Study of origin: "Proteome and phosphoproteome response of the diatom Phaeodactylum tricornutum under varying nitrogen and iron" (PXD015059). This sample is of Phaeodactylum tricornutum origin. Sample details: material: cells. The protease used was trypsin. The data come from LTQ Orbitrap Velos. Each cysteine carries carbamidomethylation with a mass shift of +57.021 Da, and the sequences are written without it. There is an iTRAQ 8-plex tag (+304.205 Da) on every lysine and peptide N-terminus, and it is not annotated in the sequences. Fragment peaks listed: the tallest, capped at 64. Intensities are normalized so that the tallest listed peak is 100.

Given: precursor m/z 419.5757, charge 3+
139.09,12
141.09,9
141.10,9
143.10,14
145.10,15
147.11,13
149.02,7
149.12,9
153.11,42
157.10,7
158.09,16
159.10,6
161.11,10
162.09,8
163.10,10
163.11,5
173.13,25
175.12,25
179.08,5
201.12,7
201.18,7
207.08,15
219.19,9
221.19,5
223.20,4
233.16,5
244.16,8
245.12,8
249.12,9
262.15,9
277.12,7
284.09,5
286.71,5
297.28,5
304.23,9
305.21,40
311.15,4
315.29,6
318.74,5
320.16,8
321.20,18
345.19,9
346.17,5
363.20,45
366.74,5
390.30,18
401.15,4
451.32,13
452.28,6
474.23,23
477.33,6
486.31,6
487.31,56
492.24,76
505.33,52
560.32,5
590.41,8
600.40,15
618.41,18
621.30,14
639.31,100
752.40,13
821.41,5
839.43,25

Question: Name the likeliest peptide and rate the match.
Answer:
* ISLFETSR (prob. 0.99)

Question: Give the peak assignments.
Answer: 158.09 y1-NH3, 173.13 internal SL-CO, 175.12 y1, 201.12 internal SL, 245.12 y2-NH3, 249.12 internal FE-CO, 262.15 y2, 277.12 internal FE, 320.16 y5^2+, 345.19 y3-H2O, 346.17 y3-NH3, 363.20 y3, 390.30 a1, 474.23 y4-H2O, 487.31 b2-H2O, 492.24 y4, 505.33 b2, 590.41 a3, 600.40 b3-H2O, 618.41 b3, 621.30 y5-H2O, 639.31 y5, 752.40 y6, 821.41 y7-H2O, 839.43 y7

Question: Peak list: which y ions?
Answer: y1, y2, y3, y4, y5, y6 and y7.